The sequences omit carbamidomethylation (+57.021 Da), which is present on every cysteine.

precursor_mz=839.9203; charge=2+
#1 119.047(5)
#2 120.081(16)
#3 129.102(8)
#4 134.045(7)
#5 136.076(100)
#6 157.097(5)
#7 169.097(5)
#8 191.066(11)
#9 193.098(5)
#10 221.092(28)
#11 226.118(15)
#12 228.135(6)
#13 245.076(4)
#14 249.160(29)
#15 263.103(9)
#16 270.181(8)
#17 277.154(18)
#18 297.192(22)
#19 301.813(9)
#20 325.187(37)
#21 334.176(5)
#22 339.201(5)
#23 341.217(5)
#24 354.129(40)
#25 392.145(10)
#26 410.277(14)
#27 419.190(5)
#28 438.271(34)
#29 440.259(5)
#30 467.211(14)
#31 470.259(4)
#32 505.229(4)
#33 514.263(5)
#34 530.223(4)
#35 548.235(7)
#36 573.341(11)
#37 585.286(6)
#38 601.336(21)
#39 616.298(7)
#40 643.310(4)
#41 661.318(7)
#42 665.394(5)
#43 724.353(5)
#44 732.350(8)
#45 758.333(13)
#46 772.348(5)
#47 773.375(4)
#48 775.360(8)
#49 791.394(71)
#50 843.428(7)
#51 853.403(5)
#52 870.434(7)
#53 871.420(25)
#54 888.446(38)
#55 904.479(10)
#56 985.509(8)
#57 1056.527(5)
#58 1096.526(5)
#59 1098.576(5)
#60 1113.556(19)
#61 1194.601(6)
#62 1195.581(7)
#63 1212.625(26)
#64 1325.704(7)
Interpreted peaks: y1 +D 134.045, y2 +G 191.066, y3 +Y 354.129, y4 +L 467.211, y8 791.394, y9 +L 904.479, b2 +GV 157.097, b4 +FD 419.190, b5 +E 548.235, b6 +L 661.318, b7 +N 775.360, b8 +L 888.446, b9 +P 985.509, b10 +A 1056.527, b11 +G 1113.556, b12 +V 1212.625, b13 +L 1325.704, y8-H2O 773.375, b5-H2O 530.223, b6-H2O 643.310, b7-NH3 758.333, b8-H2O 870.434, b8-NH3 871.420, b11-NH3 1096.526, b12-H2O 1194.601, a2 129.102, int(PA) 169.097, int(YG-CO) 193.098, int(YG) 221.092, int(PAG) 226.118, int(LN) 228.135, int(DE) 245.076, int(LY-CO) 249.160, int(FD) 263.103, int(GVL) 270.181, int(LY) 277.154, int(NLP) 325.187, int(LYG) 334.176, int(LPAG) 339.201, int(LNL) 341.217, int(FDE) 392.145, int(LNLP) 438.271, int(ELNL) 470.259, int(FDEL) 505.229, int(PAGVLY) 601.336, imm F 120.081, imm Y 136.076
Candidates:
1. GVFDELNLPAGVLYGD (almost certain, 99%)
Formula: C77H115N17O25; Monoisotopic mass: 1677.8250 Da; Mass error: +0.6 ppm; Share of listed intensity explained: 85%; Cleavages seen: 13 of 15; Source protein: Fructose-bisphosphate aldolase (SMACR_08213, A0A8S8ZDL3); Position in protein: 2-17; Protein's organism: Sordaria macrospora; Cleavage: one end was not made by the enzyme

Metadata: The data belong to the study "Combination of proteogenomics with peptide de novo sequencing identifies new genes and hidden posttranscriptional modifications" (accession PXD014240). The sample was obtained from Sordaria macrospora. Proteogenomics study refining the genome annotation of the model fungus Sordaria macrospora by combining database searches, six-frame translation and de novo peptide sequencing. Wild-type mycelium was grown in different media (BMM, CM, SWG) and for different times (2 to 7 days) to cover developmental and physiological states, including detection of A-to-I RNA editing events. Conditions of this sample: strain: R19027 (wild type); genotype: wild type; genome: PRJNA391581; material: mycelium; time: 7 days; medium: BMM liquid medium; method: trypsin digestion, pH 8. Protein cleavage by trypsin.